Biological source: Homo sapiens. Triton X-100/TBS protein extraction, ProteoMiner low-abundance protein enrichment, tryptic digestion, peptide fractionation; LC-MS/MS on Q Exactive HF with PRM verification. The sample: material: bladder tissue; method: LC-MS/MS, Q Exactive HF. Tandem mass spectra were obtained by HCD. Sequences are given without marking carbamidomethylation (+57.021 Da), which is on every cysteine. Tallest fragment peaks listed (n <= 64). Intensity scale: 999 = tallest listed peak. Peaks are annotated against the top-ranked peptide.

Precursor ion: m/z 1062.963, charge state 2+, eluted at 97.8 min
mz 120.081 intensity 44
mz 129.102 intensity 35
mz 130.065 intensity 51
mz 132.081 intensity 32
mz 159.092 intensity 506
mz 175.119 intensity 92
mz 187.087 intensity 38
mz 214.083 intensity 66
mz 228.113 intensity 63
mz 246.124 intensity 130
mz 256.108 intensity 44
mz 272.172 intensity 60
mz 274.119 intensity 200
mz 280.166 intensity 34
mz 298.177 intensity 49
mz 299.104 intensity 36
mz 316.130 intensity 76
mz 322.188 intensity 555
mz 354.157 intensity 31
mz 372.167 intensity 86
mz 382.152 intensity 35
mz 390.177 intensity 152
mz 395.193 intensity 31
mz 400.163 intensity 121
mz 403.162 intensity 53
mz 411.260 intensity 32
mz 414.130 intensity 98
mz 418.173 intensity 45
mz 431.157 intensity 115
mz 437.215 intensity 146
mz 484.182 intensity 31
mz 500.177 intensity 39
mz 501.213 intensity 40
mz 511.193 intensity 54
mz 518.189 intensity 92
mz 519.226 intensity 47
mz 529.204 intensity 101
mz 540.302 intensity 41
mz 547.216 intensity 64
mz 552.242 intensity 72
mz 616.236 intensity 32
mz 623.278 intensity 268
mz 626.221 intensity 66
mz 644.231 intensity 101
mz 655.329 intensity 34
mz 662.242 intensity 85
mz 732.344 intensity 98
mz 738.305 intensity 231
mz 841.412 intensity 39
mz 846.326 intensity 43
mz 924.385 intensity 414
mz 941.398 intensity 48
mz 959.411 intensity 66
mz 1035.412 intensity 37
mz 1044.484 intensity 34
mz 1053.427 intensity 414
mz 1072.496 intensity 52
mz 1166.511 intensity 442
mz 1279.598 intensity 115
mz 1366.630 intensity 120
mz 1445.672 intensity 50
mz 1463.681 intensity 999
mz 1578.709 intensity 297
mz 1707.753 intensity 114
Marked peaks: 175.12 [y(1)], 322.19 [y(2)], 437.22 [y(3)], 552.24 [y(4)], 623.28 [y(5)], 738.31 [y(6)], 924.39 [y(7)], 1053.43 [y(8)], 1166.51 [y(9)], 1279.60 [y(10)], 1366.63 [y(11)], 1463.68 [y(12)], 732.34 [y(12)(2+)], 1578.71 [y(13)], 1707.75 [y(14)], 418.17 [b(4)], 547.22 [b(5)], 662.24 [b(6)], 846.33 [b(8)], 959.41 [b(9)], 1072.50 [b(10)], 1035.41 [y(8)-H2O], 1445.67 [y(12)-H2O], 214.08 [b(3)-H2O], 400.16 [b(4)-H2O], 529.20 [b(5)-H2O], 644.23 [b(6)-H2O], 941.40 [b(9)-H2O], 390.18 [a(4)], 246.12 [int. SW-CO], 256.11 [int. SW-H2O], 274.12 [int. SW], 280.17 [int. PSL-H2O], 298.18 [int. PSL], 316.13 [int. WE], 403.16 [int. SWE], 411.26 [int. PSLL], 431.16 [int. WED], 518.19 [int. SWED], 540.30 [int. PSLLE], 120.08 [F immonium], 159.09 [W immonium]
Suggested sequence: GSSWEDPSLLEWDADDFR
Match confidence: 0.99
Mods: none | Elemental formula: C94H129N23O34 | Matched intensity: 87% | Backbone bonds with an ion: 14 of 17 | Measured neutral mass: 2123.911 Da